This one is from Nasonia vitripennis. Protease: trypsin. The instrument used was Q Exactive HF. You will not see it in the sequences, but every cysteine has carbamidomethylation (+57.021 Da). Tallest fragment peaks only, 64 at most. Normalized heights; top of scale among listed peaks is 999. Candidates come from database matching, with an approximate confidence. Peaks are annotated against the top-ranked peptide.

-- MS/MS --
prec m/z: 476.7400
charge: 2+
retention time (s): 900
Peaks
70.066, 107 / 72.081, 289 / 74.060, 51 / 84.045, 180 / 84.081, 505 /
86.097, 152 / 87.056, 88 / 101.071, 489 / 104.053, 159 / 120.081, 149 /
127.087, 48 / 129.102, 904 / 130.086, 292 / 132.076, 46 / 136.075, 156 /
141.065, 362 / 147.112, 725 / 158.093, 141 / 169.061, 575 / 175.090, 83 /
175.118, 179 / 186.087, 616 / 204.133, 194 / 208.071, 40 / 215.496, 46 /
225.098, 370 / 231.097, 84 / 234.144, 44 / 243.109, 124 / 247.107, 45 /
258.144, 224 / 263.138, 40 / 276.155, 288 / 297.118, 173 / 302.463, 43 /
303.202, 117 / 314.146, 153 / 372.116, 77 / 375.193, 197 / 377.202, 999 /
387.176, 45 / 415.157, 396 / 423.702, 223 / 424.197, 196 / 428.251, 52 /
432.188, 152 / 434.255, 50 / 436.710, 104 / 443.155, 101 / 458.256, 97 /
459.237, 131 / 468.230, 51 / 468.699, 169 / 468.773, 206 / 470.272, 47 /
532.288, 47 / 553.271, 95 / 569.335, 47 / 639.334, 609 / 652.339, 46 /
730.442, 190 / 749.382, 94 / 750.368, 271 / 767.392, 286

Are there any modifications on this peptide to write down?
No, nothing to report.

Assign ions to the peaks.
72.08  imm V
74.06  imm T
84.05  imm E-H2O
84.08  imm K-NH3
87.06  imm N
101.07  imm Q
129.10  y1-H2O
130.09  y1-NH3
136.08  imm Y
147.11  y1
158.09  a2
169.06  b2-NH3
186.09  b2
231.10  int(TE)
243.11  int(NQ)
258.14  y2-H2O
263.14  int(YV)
276.16  y2
297.12  b3-NH3
314.15  b3
375.19  y6-H2O(2+)
377.20  y3
458.26  y4-H2O
468.23  prec-NH3(2+)
639.33  y5
749.38  y6-H2O
750.37  y6-NH3
767.39  y6

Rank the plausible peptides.
* ANQYVTEK (very high, 99%)

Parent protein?
Endophilin-A (A0A7M7Q316), residues 13 to 20 (not unique: other genes encoding it, 2).

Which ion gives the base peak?
That peak, m/z 377.202, is y3: the last 3 residues (TEK), charge 1+.

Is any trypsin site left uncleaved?
No site was missed.